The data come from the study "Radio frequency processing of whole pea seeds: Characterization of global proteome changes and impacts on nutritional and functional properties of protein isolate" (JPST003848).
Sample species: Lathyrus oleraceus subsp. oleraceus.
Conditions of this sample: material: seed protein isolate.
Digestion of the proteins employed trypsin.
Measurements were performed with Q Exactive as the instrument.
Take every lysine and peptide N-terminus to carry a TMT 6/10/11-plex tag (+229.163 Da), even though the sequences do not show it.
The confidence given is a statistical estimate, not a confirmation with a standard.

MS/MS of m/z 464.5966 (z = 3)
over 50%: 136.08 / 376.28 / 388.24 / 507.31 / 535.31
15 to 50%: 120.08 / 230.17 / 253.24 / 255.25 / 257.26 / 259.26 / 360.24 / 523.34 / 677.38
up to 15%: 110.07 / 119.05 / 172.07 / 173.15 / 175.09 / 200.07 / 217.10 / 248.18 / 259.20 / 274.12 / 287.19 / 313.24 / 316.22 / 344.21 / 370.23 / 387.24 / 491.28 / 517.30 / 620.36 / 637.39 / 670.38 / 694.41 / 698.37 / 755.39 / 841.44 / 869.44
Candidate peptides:
1) GTFYGNFK (confidence 0.99)
Mods: only the fixed ones | Formula: C61[13C]8H100N12[15N]2O16 | Precursor error: +2.1 ppm | Explained intensity: 75% | Bond coverage: 7 of 7 | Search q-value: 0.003 | Organism: Pisum sativum | Order taken from the database: none
Ions assigned: 120.08: imm F, 136.08: imm Y, 172.07: int GN, 230.17: tag ion, 259.20: a1, 287.19: b1, 360.24: a2, 370.23: b2-H2O, 376.28: y1, 388.24: b2, 507.31: a3, 517.30: b3-H2O, 523.34: y2, 535.31: b3, 620.36: y3-NH3, 637.39: y3, 670.38: a4, 677.38: y4-NH3, 694.41: y4, 698.37: b4, 755.39: b5, 841.44: a6, 869.44: b6